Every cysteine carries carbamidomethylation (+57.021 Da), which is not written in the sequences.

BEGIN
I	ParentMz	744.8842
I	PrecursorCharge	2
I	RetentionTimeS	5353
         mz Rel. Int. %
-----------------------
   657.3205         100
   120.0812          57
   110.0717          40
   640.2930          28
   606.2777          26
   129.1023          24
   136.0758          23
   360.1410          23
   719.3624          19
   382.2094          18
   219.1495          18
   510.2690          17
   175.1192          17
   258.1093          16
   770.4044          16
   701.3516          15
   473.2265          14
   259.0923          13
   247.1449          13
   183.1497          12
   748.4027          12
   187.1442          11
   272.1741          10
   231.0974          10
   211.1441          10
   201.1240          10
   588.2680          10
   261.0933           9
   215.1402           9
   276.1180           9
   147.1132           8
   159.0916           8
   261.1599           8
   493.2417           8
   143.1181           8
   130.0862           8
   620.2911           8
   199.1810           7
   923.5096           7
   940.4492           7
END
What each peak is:
276.12,y2
657.32,y6
770.40,y7
247.14,b2
606.28,b5
719.36,b6
258.11,y2-H2O
259.09,y2-NH3
640.29,y6-NH3
588.27,b5-H2O
701.35,b6-H2O
219.15,a2
183.15,int(IP-CO)
201.12,int(VT)
211.14,int(IP)
231.10,int(TE)
360.14,int(TEE)
382.21,int(PLGN)
473.23,int(TEEI)
510.27,int(PLGNQ)
120.08,imm F
Interpretation: FVTEEIIPLGNQE
Confidence in the match: very likely
Other contenders: nothing close
Modified residues: none; Chemical formula: C67H105N15O23; Theoretical neutral mass: 1487.7508 Da; Share of listed intensity explained: 66%; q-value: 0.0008; From protein: Eukaryotic translation initiation factor 3 subunit B (EIF3B, P55884); Position in protein: 802-814; Species: Homo sapiens; Measured neutral mass: 1487.754 Da; Cleavage: one end was not made by the enzyme; Order not shown by the fragments: F1-V2, T3-E5, P8-N11, Q12-E13

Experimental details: Species of origin: Homo sapiens. The proteins were cleaved with trypsin. Tandem mass spectra were obtained on Q Exactive HF by means of HCD fragmentation.